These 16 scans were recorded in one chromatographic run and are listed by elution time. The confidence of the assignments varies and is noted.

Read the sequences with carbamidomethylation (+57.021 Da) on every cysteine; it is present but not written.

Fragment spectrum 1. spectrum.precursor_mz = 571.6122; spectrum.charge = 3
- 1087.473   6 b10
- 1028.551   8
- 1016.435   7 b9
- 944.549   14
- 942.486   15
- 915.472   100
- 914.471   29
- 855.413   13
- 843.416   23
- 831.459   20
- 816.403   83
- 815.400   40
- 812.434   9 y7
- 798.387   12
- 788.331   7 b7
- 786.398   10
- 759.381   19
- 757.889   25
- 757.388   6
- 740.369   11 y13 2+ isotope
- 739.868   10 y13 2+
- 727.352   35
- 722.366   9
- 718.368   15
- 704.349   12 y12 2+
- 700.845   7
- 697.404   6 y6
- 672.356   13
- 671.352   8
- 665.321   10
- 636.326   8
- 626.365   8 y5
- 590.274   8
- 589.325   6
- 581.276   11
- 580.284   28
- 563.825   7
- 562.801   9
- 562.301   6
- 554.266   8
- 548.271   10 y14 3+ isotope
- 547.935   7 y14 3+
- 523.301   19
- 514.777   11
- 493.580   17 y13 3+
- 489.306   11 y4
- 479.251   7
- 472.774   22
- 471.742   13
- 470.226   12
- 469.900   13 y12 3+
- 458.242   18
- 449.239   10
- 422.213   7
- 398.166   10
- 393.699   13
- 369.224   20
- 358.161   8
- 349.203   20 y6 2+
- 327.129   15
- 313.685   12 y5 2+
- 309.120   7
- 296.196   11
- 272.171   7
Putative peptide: AYAHESELDAHLQTK
Reliability: fairly high, 90%
Formula: C74H113N21O26; Bonds covered: 8 of 14; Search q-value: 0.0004

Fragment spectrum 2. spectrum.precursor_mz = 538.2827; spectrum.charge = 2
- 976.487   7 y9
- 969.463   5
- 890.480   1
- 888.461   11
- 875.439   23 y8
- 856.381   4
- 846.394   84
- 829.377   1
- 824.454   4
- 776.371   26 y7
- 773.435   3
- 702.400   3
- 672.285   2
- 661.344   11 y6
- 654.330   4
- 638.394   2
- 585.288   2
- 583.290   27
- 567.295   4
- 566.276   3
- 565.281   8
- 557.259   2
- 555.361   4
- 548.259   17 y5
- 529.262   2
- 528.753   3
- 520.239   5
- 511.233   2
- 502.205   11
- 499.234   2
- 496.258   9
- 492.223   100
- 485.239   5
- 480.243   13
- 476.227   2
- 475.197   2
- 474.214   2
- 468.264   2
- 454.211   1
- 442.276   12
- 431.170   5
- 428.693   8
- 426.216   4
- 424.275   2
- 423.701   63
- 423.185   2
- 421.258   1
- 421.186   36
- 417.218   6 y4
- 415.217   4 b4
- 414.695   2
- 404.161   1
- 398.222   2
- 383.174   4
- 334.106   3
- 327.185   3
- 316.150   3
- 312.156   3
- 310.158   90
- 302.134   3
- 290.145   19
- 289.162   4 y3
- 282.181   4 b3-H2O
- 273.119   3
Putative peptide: VTVDIMQGGR
Reliability: high, 99%
Formula: C44H78N14O15S; Bonds covered: 7 of 9; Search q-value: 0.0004

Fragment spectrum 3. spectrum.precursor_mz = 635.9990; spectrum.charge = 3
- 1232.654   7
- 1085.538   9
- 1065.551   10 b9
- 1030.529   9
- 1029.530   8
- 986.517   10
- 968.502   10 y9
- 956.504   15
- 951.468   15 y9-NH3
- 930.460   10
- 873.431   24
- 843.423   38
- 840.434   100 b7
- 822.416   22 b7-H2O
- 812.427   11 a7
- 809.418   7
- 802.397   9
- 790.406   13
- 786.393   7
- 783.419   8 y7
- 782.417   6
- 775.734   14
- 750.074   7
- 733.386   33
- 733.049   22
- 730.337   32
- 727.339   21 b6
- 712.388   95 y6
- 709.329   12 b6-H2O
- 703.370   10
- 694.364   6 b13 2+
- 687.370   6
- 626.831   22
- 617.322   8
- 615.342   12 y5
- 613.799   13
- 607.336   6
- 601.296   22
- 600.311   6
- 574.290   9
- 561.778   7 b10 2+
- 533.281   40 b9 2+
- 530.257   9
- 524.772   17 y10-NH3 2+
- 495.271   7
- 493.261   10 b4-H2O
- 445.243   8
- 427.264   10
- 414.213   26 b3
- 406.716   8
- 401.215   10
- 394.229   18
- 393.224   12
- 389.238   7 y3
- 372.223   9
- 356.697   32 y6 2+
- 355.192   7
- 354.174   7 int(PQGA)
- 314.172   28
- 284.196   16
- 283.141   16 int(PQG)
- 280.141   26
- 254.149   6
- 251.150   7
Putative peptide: LYHPDTLPQGAPPELEK as its M+1 isotope
Reliability: high, 99%
Formula: C87H133N21O27; Bonds covered: 10 of 16; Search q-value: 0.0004

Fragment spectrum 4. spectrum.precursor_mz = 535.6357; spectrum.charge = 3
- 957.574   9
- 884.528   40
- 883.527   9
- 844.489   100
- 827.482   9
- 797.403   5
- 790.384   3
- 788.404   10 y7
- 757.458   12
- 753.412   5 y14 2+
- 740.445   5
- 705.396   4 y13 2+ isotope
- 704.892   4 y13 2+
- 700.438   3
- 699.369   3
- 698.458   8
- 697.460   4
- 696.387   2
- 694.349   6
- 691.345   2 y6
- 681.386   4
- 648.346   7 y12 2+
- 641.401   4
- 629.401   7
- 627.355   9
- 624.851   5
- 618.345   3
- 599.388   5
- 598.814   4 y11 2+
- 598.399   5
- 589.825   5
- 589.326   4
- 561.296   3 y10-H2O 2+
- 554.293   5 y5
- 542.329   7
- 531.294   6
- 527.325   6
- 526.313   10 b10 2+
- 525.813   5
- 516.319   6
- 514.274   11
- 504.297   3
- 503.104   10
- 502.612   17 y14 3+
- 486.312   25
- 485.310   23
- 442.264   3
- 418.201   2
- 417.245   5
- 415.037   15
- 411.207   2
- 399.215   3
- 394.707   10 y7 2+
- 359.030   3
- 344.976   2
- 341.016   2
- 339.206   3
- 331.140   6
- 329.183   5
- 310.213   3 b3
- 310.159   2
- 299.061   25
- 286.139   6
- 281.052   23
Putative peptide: VPLVGHTIPHEVLGH
Reliability: medium, 80%
Not ruled out: something unlisted [very low, 20%]

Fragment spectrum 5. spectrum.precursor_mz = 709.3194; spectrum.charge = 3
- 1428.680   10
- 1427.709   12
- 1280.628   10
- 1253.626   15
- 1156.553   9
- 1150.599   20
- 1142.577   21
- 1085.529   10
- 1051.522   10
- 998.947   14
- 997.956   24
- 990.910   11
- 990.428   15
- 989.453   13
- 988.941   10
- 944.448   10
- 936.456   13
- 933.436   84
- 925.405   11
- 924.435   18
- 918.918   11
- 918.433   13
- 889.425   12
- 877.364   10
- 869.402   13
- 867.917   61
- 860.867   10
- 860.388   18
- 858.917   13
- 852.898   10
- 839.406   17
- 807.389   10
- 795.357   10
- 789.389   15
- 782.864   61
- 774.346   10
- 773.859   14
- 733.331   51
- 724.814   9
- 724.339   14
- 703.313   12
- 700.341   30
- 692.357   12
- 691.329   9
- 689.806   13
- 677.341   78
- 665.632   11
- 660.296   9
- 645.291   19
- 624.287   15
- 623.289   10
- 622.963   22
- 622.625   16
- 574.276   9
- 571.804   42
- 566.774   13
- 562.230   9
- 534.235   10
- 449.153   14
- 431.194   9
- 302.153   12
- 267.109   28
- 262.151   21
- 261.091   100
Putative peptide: unidentified

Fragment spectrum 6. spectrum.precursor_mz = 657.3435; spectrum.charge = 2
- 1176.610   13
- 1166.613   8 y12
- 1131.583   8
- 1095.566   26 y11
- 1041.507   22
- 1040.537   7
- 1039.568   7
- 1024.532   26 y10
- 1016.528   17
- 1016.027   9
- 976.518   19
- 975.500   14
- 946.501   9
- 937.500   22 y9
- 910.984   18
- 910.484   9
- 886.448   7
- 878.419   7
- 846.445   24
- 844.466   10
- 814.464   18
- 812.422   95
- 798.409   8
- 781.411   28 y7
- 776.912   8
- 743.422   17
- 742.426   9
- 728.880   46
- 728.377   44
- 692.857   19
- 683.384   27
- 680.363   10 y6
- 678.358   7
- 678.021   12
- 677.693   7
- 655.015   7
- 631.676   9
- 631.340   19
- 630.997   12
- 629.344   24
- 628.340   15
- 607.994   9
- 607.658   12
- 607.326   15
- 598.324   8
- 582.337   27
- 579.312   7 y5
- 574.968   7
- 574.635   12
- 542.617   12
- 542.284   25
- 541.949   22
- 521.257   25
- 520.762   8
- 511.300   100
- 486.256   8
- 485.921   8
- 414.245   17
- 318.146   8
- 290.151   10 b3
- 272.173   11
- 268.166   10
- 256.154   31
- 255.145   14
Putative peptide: FAASGVTTGDFLK
Reliability: fairly high, 90%
Formula: C60H92N14O19; Bonds covered: 7 of 12; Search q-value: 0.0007

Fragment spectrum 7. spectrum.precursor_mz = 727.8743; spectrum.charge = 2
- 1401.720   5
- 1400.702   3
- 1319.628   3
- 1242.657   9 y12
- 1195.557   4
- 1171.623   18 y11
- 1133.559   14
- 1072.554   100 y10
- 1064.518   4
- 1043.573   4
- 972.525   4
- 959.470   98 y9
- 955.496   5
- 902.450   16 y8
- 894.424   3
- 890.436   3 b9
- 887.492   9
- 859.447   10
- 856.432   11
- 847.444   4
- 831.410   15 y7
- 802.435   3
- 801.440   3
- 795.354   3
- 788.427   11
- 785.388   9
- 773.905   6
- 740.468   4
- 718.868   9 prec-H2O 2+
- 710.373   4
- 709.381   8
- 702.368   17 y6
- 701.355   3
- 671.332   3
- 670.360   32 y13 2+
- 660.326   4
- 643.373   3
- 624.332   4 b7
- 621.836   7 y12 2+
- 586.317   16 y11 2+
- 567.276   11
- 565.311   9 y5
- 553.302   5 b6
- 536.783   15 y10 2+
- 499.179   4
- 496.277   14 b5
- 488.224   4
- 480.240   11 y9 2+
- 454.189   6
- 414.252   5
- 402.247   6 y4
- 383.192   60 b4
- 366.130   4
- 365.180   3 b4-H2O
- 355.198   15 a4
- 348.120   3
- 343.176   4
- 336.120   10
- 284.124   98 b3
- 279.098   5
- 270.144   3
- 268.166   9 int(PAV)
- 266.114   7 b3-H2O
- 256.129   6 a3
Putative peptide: DPAVIGAEHYGVAR
Reliability: high, 99%
Formula: C64H99N19O20; Bonds covered: 10 of 13; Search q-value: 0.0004

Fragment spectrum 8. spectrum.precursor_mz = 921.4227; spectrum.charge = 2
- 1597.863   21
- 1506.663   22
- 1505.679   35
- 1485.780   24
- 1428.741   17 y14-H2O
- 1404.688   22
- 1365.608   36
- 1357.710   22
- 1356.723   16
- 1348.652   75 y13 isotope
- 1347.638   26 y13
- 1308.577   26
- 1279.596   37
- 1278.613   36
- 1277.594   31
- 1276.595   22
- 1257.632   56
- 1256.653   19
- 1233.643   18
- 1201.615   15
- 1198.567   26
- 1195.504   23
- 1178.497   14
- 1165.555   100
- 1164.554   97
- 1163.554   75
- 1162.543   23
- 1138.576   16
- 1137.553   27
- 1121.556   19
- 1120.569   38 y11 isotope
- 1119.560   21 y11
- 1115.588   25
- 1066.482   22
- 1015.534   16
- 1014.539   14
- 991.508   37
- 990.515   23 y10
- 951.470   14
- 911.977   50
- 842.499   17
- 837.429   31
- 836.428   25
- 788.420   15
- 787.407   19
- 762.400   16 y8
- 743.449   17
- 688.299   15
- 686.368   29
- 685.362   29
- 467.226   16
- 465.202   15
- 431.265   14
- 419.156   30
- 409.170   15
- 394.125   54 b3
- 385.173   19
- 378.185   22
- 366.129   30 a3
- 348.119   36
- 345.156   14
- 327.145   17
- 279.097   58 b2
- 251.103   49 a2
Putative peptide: DYDVDLEDLSAESVAAK as its M+2 isotope
Reliability: low, 50%
Not ruled out: something unlisted [low, 50%]

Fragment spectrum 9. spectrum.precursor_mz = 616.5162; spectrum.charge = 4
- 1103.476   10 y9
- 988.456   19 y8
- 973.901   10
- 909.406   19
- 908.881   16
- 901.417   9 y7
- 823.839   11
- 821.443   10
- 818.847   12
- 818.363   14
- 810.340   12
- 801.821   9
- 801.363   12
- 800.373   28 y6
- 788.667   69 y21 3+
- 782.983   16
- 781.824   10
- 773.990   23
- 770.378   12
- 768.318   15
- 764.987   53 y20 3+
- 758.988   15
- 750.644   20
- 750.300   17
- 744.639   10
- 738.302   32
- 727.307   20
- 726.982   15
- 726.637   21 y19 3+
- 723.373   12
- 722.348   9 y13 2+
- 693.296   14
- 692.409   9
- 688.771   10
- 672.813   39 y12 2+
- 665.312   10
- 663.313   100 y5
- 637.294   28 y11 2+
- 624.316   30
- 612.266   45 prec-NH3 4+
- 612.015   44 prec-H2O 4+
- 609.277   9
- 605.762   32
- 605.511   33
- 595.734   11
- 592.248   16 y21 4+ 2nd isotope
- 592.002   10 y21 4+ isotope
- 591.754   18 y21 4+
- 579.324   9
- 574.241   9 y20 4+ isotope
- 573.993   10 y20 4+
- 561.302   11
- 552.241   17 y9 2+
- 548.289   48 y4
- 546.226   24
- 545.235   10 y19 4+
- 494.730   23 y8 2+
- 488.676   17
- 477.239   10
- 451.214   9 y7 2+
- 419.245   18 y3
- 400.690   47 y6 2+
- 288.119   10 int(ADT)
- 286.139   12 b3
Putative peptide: VADTMESFTVAGIDSTHDEMLR plus a calcium ion in place of two protons (+37.947 Da), site not determined
Reliability: fairly high, 90%

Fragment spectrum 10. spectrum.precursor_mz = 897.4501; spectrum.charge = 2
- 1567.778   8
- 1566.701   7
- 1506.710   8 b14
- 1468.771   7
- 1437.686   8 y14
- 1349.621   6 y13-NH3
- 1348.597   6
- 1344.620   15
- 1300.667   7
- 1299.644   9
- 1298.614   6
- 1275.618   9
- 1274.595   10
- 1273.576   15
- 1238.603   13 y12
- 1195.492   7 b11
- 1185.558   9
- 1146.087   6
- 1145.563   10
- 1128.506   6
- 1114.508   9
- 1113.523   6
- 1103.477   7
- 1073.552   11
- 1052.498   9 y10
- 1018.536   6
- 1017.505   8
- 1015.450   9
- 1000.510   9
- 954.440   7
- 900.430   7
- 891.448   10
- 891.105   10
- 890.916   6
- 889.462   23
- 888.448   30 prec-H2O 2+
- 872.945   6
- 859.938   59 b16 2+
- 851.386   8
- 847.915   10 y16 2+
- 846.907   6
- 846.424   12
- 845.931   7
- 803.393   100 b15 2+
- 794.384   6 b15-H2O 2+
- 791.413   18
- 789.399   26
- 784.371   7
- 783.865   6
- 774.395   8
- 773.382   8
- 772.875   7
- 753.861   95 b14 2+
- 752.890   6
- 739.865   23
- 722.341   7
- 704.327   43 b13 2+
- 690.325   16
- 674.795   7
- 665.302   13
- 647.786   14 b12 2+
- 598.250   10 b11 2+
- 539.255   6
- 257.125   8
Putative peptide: VKEAQSVNEGDVLVVLG, carrying a calcium ion in place of two protons (+37.947 Da) at an undetermined site
Reliability: fairly high, 90%

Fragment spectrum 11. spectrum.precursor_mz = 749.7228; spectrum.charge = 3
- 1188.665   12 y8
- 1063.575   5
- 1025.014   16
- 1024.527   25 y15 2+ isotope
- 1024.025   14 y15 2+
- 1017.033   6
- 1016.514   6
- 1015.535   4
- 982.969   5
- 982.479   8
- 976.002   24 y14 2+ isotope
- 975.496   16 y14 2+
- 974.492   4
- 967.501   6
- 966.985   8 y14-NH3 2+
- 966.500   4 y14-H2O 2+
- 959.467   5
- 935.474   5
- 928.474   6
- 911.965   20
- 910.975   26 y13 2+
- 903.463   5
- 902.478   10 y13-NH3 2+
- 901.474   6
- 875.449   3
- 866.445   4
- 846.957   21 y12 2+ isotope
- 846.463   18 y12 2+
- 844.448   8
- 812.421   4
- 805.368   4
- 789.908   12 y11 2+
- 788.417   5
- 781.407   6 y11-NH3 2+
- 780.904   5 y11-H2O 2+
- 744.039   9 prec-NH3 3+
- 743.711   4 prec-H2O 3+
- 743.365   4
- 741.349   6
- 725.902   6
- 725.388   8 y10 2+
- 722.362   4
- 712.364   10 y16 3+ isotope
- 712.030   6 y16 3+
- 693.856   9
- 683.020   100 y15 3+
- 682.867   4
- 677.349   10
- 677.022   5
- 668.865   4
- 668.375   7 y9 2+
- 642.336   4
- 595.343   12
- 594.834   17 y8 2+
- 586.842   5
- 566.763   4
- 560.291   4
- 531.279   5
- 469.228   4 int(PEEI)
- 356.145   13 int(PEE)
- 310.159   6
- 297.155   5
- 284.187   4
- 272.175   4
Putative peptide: LSPEEIENFPHK[Biotin]NVIVR
Reliability: medium, 70%
Not ruled out: something unlisted [very low, 30%]

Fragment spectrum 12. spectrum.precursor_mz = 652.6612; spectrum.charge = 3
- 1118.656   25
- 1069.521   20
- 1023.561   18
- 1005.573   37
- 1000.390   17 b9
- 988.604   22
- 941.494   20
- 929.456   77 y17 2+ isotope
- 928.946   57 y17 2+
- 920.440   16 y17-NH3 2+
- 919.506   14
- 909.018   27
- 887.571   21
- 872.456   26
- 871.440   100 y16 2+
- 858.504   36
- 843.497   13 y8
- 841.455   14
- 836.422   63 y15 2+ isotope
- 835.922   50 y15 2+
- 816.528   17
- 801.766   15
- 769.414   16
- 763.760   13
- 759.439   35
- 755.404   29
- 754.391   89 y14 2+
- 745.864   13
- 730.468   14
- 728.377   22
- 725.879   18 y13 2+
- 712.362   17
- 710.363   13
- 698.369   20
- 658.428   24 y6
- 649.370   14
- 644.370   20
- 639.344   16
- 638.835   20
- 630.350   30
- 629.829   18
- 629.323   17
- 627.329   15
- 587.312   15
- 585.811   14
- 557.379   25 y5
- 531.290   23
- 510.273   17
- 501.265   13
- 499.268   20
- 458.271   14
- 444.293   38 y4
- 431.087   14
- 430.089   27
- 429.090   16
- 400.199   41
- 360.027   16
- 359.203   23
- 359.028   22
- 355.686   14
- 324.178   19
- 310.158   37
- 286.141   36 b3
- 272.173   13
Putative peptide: VDAYGEVDELNATLGLVR, carrying a sodium ion in place of a proton (+21.982 Da) at an undetermined site
Reliability: low, 45%
Not ruled out: VDAYGEVDELNATIGLVR with a sodium ion in place of a proton (+21.982 Da); the site is not settled [low, 45%]

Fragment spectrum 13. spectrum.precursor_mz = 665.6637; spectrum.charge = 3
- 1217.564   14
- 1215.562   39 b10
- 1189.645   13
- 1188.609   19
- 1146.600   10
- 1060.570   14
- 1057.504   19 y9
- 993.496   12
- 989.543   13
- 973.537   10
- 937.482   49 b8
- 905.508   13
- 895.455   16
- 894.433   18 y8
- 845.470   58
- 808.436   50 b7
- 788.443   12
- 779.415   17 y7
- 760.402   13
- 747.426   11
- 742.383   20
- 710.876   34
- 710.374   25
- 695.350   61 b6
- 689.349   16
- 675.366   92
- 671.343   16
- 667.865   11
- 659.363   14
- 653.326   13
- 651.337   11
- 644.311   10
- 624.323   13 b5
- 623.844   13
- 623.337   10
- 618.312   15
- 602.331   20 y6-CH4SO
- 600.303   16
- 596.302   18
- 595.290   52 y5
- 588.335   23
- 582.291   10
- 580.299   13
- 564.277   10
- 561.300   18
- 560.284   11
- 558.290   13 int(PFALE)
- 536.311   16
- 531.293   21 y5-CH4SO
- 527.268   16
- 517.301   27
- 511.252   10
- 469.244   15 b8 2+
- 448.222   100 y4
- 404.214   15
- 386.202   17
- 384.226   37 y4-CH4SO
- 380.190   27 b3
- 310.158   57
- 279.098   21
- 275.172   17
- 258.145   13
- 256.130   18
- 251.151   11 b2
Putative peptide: IHEPFALEYDLAFPGM[Oxidation]K as its M+1 isotope
Reliability: medium, 65%
Not ruled out: IHEPFALEYDLAFP[Oxidation]GMK as its M+1 isotope [very low, 30%]

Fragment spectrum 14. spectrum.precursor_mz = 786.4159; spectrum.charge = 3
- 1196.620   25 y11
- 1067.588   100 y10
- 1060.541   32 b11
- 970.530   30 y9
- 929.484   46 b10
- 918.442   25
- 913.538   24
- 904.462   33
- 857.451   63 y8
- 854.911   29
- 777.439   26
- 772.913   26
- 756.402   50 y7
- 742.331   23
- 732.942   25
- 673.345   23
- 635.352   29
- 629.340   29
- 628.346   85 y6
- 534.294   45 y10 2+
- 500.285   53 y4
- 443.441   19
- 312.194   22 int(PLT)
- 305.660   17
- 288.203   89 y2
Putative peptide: VALTTSGIADMVEPLTQGAPDLR as its M+2 isotope
Reliability: fairly high, 90%
Formula: C101H171N27O35S; Bonds covered: 10 of 22; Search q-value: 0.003

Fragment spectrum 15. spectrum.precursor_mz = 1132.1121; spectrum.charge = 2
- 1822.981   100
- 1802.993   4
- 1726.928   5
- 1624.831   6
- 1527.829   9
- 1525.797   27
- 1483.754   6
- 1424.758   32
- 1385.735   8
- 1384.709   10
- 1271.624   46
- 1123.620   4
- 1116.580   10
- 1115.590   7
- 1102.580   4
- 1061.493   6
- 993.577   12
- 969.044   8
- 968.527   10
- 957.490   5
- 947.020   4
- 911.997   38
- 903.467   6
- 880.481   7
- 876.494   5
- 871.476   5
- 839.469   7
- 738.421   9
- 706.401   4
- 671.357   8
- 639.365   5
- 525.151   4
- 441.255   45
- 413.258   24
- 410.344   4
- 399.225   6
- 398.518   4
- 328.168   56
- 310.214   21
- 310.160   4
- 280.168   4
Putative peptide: no reliable match

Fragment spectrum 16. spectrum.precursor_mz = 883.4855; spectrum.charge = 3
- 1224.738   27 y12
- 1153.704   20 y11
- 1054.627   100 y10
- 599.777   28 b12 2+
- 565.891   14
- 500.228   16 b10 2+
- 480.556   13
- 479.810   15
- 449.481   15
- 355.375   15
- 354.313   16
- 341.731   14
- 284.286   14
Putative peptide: THYEGSGPAVQALLAVPILEASGLVR
Reliability: low, 60%
Not ruled out: something unlisted [low, 40%]

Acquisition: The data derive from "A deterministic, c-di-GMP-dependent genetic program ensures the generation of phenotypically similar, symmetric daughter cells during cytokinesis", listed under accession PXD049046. Taxon: Myxococcus xanthus. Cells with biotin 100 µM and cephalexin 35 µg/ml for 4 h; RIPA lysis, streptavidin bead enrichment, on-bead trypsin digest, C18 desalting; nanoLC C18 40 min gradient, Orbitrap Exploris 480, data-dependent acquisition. Experimental condition: material: cells; treatment: biotin 100 µM and cephalexin 35 µg/ml; time: 4 h; medium: 1% CTT liquid medium; extract: streptavidin enrichment of biotinylated proteins, on-bead tryptic digest. The protease used was trypsin. Instrument = Orbitrap Exploris 480; fragmentation = HCD.